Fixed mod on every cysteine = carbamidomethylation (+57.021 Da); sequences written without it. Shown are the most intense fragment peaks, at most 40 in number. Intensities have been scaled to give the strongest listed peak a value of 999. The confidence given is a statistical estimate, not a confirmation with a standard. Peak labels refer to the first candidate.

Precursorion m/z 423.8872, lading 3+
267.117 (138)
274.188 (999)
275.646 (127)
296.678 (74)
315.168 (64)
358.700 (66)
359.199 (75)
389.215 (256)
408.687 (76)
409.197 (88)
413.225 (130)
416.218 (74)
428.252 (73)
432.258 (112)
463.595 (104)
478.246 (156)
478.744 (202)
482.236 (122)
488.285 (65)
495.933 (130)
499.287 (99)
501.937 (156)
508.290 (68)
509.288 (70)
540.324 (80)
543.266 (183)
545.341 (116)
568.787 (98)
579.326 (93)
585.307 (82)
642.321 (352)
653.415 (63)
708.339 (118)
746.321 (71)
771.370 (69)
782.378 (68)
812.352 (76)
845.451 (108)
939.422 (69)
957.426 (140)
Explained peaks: 274.19 -> y2+, 315.17 -> int KDA, 389.22 -> y3+, 428.25 -> b4+, 488.29 -> y4+, 499.29 -> b5+, 543.27 -> y10++, 585.31 -> y5+, 642.32 -> y6+, 771.37 -> y7+, 782.38 -> b8+, 939.42 -> y9-H2O+, 957.43 -> y9+
Top hit: ALKDAEGN(-nh3)VDVR
Reliability: 75%

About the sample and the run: The sample derives from Myxococcus xanthus DK 1622. The sample was digested using trypsin. Mass spectrometer Orbitrap Exploris 480, fragmentation HCD.